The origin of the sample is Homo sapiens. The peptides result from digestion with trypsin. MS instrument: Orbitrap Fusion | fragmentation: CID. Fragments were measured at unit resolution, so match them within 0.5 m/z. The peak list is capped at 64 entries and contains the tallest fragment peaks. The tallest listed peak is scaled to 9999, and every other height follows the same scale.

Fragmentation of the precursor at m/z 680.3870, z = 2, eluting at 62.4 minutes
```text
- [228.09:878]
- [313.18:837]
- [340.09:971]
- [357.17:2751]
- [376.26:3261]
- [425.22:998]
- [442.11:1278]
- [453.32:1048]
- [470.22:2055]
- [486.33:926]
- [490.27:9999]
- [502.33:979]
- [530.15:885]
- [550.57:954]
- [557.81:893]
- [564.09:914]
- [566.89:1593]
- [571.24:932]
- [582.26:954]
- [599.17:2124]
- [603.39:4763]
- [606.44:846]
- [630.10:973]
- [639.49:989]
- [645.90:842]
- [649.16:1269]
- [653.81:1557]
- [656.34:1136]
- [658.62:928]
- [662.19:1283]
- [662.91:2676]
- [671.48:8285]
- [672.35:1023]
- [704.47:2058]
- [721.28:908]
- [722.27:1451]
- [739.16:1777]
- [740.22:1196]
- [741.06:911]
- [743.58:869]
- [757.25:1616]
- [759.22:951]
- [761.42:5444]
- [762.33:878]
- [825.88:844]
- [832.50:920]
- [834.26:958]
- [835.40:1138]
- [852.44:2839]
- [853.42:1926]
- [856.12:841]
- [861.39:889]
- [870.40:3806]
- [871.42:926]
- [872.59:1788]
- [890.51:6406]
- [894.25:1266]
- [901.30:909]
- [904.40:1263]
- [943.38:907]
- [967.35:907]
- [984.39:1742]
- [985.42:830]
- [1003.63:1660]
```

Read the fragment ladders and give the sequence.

The neutral mass calculated from the precursor m/z 680.3870 and charge 2+ is 1358.759 Da.

y series read C-terminus first; origin at water plus a proton (19.018):
y1 376.26: +357.24 = K(+229.16)
y2 490.27: +114.01 = N
y3 603.39: +113.12 = L/I
y4 704.47: +101.08 = T
y5 761.42: +56.95 = G
y6 890.51: +129.09 = E
y7 1003.63: +113.12 = L/I
How far from the last y ion to MH+? 356.14 = unidentified residues

Here is the b series, read from the N-terminus and starting from a proton (1.007):
b2 228.09: +227.08 = maybe A + R, or L/I + N, or Q + V; order not shown
b3 357.17: +129.08 = E
b4 470.22: +113.05 = L/I
b5 599.17: +128.95 = E
b6 656.34: +57.17 = G
b7 757.25: +100.91 = T
b8 870.40: +113.15 = L/I
b9 984.39: +113.99 = N
Delta mass, final b ion to full peptide (MH+ minus water): 357.37 = K(+229.16)

Putting the steps together: [gap 227.08]ELEGTLNK(+229.16). This is not a full sequence. Mass does not tell L from I, so L stands for either.

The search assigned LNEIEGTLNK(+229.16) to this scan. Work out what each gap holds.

227.08 = LN (calculated 227.127)
Peptide mass: 1358.761 Da (calculated).

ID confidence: very high
Identified fragments: 228.09 is b2, 340.09 is b3-NH3, 357.17 is b3, 376.26 is y1, 470.22 is b4, 490.27 is y2, 502.33 is y7^2, 566.89 is y8^2, 582.26 is b5-NH3, 599.17 is b5, 603.39 is y3, 656.34 is b6, 671.48 is prec-H2O^2, 704.47 is y4, 757.25 is b7, 761.42 is y5, 762.33 is y5+i, 852.44 is b8-H2O, 870.40 is b8, 871.42 is b8+i, 890.51 is y6, 984.39 is b9, 985.42 is b9+i, 1003.63 is y7